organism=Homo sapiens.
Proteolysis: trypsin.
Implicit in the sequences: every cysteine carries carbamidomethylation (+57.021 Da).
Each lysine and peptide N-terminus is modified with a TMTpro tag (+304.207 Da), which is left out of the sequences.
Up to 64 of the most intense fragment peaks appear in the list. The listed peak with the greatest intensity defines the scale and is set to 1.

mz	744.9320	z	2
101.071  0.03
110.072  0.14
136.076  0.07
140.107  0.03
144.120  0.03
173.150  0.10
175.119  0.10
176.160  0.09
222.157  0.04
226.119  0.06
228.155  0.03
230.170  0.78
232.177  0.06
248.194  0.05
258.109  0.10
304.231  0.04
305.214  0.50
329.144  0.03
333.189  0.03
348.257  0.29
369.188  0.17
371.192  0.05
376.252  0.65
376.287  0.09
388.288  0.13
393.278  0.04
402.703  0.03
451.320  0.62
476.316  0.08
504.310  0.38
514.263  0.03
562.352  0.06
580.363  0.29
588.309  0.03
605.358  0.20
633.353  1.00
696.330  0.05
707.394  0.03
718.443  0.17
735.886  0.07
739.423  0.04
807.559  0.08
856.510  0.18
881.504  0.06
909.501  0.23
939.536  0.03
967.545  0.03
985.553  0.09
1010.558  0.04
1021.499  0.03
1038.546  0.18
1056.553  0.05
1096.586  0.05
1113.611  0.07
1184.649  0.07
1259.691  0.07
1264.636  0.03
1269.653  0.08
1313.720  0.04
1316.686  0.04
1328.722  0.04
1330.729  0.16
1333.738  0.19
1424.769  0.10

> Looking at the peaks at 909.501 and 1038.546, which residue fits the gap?
The two peaks differ by 129.045; this matches glutamate (E), residue mass 129.043.

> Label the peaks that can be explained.
y(1) +K: 451.320
y(2) +E: 580.363
y(4) +IY: 856.510
y(5) +E: 985.553
y(6) +Q: 1113.611
b(1) +A: 376.252
b(2) +Q: 504.310
b(3) +E: 633.353
b(5) +IY: 909.501
b(6) +E: 1038.546
y(2)-H2O: 562.352
y(5)-H2O: 967.545
y(6)-NH3: 1096.586
a(1): 348.257
a(2): 476.316
a(3): 605.358
a(5): 881.504
int(QE): 258.109
int(QEI): 371.192
immonium Q: 101.071
immonium Y: 136.076
cleaved tag: 305.214

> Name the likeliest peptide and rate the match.
AQEIYEK [0.95]

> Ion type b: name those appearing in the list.
b1, b2, b3, b5 and b6.

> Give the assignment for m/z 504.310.
m/z 504.310 = b(2); the first 2 residues (AQ), charge 1+.

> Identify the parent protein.
Golgin subfamily B member 1 (GOLGB1, Q14789), residues 703 to 709.